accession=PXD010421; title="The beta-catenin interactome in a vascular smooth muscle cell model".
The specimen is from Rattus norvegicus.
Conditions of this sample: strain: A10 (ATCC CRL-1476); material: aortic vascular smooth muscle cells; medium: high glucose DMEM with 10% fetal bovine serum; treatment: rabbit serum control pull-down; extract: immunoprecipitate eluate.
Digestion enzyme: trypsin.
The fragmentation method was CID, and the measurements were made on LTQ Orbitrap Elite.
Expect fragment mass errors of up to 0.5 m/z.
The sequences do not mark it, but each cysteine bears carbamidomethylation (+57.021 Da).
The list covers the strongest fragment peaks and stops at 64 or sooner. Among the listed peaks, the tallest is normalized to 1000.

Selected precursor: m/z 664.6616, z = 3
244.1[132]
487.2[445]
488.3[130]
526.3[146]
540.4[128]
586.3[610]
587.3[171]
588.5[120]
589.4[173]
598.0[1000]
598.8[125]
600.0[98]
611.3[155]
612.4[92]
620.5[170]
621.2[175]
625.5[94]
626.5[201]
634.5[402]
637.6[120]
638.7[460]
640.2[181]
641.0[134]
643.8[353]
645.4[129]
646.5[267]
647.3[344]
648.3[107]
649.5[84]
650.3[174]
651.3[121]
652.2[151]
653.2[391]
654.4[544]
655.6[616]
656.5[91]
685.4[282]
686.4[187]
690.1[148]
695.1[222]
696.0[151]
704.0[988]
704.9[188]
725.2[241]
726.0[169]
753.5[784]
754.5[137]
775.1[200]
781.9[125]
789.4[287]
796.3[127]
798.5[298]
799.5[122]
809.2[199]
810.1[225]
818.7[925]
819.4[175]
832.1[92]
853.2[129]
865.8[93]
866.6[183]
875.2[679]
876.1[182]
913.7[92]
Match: DQLSVLDNGVDIVVGTPGR and a calcium ion in place of two protons (+37.947 Da), position not fixed by the fragments
ID confidence: high, 90%
Protein match: ATP-dependent RNA helicase DDX1 (Ddx1, Q641Y8); Protein positions: 331-349; Protein's organism: Rattus norvegicus
Explained peaks:
ion	m/z
y5+	487.2
y6+	586.3
y7+	685.4
y8+	798.5
y15++	775.1
y16++	818.7
y17++	875.2
b2+	244.1
b10++	540.4
b11++	598.0
b12++	654.4
b13++	704.0
b14++	753.5
b15++	781.9
y5+ iso1	488.3
y6+ iso1	587.3
y8+ iso1	799.5